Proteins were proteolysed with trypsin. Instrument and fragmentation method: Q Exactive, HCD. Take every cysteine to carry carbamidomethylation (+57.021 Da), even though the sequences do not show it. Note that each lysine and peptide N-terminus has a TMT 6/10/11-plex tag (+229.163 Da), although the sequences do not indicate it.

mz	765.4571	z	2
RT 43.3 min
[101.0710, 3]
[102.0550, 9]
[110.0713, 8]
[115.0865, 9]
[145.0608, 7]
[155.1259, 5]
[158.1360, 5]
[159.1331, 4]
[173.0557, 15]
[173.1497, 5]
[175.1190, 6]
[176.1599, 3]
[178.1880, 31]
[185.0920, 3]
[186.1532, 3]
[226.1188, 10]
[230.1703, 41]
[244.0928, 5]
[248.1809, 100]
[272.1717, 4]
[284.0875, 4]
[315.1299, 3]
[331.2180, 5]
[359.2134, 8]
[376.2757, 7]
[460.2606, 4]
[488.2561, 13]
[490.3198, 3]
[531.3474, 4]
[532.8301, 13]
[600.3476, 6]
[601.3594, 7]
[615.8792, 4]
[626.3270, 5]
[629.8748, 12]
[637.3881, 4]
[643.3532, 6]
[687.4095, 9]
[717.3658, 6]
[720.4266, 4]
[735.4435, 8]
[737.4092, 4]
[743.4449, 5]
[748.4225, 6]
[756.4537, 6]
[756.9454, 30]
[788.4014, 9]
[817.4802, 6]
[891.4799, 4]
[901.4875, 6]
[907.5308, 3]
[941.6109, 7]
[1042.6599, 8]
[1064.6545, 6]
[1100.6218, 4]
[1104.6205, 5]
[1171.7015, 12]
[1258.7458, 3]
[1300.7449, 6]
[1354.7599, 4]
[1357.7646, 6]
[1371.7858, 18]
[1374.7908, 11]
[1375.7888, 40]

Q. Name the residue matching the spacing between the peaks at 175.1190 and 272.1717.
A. The gap comes to 97.0527. The residue that fits is proline (P), residue mass 97.0528.

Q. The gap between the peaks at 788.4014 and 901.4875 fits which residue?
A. For a gap of 113.0861, the match is leucine or isoleucine (L/I), with residue mass 113.0841.

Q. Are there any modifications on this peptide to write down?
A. Nope.

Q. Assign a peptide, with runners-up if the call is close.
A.
1. EETGAALKPR (confidence 99%)

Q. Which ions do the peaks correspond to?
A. 175.1190 y1 +R; 272.1717 y2 +P; 941.6109 y7; 1042.6599 y8 +T; 1171.7015 y9 +E; 359.2134 b1 +E; 488.2561 b2 +E; 717.3658 b5 +TGA; 788.4014 b6 +A; 901.4875 b7 +L; 1258.7458 b8 +K; 629.8748 b8^2; 331.2180 a1; 460.2606 a2; 756.4537 parent-H2O^2; 756.9454 parent-NH3^2; 102.0550 E immonium; 230.1703 intact tag

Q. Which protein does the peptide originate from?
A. Collagen alpha-1(XVIII) chain (COL18A1, P39060), residues 679 to 688.